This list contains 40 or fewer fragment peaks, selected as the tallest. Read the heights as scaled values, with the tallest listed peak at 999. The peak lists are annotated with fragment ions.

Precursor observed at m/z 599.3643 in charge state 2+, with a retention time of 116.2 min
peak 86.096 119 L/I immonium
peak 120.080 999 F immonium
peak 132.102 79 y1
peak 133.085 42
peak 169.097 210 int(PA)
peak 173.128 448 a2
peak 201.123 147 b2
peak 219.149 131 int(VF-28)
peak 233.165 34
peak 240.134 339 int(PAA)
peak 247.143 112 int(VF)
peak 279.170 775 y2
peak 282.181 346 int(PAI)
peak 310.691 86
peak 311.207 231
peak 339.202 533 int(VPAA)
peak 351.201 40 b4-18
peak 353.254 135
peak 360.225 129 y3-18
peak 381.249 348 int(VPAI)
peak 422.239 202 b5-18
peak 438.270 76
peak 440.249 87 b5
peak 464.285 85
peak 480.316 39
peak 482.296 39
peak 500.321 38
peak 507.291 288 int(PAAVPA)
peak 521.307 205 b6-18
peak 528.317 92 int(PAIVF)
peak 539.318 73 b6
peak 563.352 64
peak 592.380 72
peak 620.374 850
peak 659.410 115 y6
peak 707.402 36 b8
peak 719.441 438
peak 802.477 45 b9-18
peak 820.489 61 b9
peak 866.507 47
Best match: TVPAAVPAIVFL, firm, 99%
Mods: none
Formula: C59H96N12O14
Monoisotopic mass: 1196.7169 Da
Precursor error: -2.4 ppm
Intensity explained: 72%
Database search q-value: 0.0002
Measured neutral mass: 1196.714 Da
Specificity: one end was not made by the enzyme

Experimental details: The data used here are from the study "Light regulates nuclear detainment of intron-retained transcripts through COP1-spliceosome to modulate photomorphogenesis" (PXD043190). The sample material stems from Arabidopsis thaliana. Experimental condition: genotype: DCS2 overexpression (YFP tag); treatment: immunoprecipitation bait DCS2 (YFP tag). Peptides were generated by digestion with trypsin. Spectra from Orbitrap Fusion, fragmentation method HCD.